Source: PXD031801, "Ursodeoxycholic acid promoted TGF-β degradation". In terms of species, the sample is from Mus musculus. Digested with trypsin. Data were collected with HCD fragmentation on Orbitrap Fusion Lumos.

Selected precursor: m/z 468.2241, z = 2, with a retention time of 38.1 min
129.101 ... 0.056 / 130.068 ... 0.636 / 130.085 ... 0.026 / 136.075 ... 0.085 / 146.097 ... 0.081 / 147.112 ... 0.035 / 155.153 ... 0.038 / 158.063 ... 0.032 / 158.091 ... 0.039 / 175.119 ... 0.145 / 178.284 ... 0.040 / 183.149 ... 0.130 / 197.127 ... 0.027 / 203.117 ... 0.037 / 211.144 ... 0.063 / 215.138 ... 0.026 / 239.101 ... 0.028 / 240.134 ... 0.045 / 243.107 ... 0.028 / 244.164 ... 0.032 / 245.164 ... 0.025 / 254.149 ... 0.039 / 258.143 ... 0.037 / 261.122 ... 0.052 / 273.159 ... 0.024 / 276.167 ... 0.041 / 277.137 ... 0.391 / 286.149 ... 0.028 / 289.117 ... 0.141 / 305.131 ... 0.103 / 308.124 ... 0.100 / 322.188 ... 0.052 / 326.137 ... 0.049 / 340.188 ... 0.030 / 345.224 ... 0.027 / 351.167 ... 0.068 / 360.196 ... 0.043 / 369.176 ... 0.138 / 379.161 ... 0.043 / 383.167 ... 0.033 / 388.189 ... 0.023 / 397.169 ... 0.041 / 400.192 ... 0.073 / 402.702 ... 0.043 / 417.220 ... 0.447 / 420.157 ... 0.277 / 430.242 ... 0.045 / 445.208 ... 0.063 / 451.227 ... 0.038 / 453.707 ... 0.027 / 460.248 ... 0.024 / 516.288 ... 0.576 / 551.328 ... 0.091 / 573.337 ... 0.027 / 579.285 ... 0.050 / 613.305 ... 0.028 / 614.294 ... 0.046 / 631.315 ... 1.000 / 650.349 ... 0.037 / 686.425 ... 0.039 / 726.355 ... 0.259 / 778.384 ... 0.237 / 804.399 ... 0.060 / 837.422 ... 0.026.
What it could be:
1) [+26.0157]-MFDVGGQR [very likely]
Modifications: an acetaldehyde adduct on the N-terminus
Calculated monoisotopic mass: 934.4331 Da
Precursor mass error: +0.6 ppm
Intensity explained: 61%
Stretches of unproven order: G6-Q7
Ions assigned:
- a1, 130.068
- b1, 158.063
- y1-NH3, 158.091
- y1, 175.119
- internal GGQ, 243.107
- a2, 277.137
- y2-NH3, 286.149
- b2, 305.131
- y3, 360.196
- y4-NH3, 400.192
- y4, 417.220
- b3, 420.157
- y5, 516.288
- y6-H2O, 613.305
- y6, 631.315
- y7, 778.384